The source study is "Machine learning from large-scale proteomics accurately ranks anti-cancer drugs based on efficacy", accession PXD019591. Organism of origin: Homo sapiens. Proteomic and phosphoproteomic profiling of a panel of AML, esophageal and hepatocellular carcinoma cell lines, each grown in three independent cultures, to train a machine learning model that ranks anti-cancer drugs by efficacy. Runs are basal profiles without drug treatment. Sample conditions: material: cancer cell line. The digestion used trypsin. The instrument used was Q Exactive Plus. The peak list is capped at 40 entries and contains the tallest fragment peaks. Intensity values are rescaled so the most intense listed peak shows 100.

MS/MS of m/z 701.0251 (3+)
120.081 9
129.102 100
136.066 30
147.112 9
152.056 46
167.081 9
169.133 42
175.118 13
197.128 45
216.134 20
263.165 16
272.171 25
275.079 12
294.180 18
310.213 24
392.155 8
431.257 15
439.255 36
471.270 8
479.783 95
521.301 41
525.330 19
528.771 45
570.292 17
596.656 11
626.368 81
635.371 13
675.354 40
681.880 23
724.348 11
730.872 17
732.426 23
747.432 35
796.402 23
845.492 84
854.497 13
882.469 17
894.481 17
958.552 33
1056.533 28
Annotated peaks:
y1+ 175.118
y2+ 272.171
y4++ 263.165
y9+ 1056.533
y9++ 528.771
y12++ 724.348
b2+ 216.134
y8-H3PO4++ 431.257
y9-H3PO4+ 958.552
y9-H3PO4++ 479.783
y10-H3PO4++ 570.292
y12-H3PO4++ 675.354
y16-H3PO4++ 894.481
PVL internal 310.213
PLT(ph) internal 392.155
PVLE internal 439.255
Hits:
- SKPVLEPLT(ph)PPLGS(ph)PRPR - confident
Modified residues: phosphorylation on T9 and phosphorylation on S14
Elemental formula: C88H151N25O30P2
Explained intensity: 38%
Bond coverage: 6 of 17
From protein: Pleckstrin homology domain-containing family G member 2 (PLEKHG2, Q9H7P9)
Position in protein: 437-454